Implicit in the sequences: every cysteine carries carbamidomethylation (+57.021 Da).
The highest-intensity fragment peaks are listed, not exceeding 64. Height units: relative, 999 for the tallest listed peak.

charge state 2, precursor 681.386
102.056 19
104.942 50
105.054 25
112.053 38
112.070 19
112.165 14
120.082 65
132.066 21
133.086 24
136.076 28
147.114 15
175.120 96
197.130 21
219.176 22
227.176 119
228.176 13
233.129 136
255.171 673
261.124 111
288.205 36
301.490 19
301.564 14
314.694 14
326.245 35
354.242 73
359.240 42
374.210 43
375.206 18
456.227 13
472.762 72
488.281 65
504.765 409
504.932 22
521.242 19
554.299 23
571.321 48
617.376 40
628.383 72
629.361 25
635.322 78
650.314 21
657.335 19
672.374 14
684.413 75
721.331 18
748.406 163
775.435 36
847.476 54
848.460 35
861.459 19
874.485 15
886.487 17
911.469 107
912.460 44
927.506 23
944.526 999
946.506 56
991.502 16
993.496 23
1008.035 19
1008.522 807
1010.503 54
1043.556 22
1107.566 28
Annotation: 175.120 y1 | 288.205 y2 | 359.240 y3 | 488.281 y4 | 635.322 y5 | 748.406 y6 | 911.469 y7 | 1008.522 y8 | 504.765 y8²⁺ | 554.299 y9²⁺ | 255.171 b2 | 354.242 b3 | 874.485 b7 | 571.321 y5-CH4SO | 847.476 y7-CH4SO | 944.526 y8-CH4SO | 991.502 y8-NH3 | 472.762 y8-CH4SO²⁺ | 227.176 a2 | 326.245 a3 | 672.374 precursor-H2O²⁺ | 197.130 int. VP | 233.129 int. PY-CO | 261.124 int. PY | 374.210 int. PYL | 521.242 int. PYLM[+15.9949] | 102.056 Imm-E | 136.076 Imm-Y
Match: [+27.9949]-LLVPYLM[+15.9949]EAIR
Certainty: 85%
Modifications: formylation on the N-terminus and oxidation on M7; Chemical formula: C63H104N14O17S; Cleavages seen: 9 of 10; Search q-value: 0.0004; Order taken from the database: L1-L2

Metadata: Organism of origin: Homo sapiens. Recorded for this sample: material: kidney biopsy, formalin-fixed paraffin-embedded; clinical group: focal segmental glomerulosclerosis (children). Proteins were cut into peptides with trypsin. The mass spectrometer used was Q Exactive HF, with HCD as the fragmentation method.